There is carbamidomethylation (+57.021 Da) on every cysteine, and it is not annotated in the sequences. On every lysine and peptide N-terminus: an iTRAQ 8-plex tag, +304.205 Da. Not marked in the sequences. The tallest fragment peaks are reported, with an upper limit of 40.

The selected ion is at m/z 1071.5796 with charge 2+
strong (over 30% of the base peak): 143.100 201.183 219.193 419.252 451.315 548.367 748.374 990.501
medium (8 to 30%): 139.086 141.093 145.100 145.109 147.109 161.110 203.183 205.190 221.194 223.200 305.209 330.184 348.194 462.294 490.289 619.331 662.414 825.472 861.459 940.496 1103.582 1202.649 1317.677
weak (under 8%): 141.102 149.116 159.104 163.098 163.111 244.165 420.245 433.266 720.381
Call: NAEEIEIVN[Deamidated]YNPK
Chance of being right: 99%
Mods: deamidation on N9
Formula: C81[13C]14H152N22[15N]2O31
Precursor error: -0.9 ppm
Cleavages seen: 12 of 12
Source protein: UDP-glucose 4-epimerase (MAE_46480, B0JUM2)
Precursor neutral mass: 2141.145 Da
Stretches of unproven order: none
Labelled peaks: 305.209 is whole tag; 419.252 is b1; 451.315 is y1; 462.294 is a2; 490.289 is b2; 548.367 is y2; 619.331 is b3; 662.414 is y3; 720.381 is a4; 748.374 is b4; 825.472 is y4; 861.459 is b5; 940.496 is y5; 990.501 is b6; 1103.582 is b7; 1202.649 is b8; 1317.677 is b9

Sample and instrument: Sample: Microcystis aeruginosa. Sample details: strain: FACHB-905; material: cells; medium: BG-11 with varied phosphorus; time: 7 days; mixed conditions: phosphorus 5.4 mg/L (2 replicates), 0.054 mg/L (3 replicates), 0 mg/L (3 replicates); fraction: SCX fraction 5. Cleavage enzyme: trypsin. Setup: Q Exactive HF, HCD.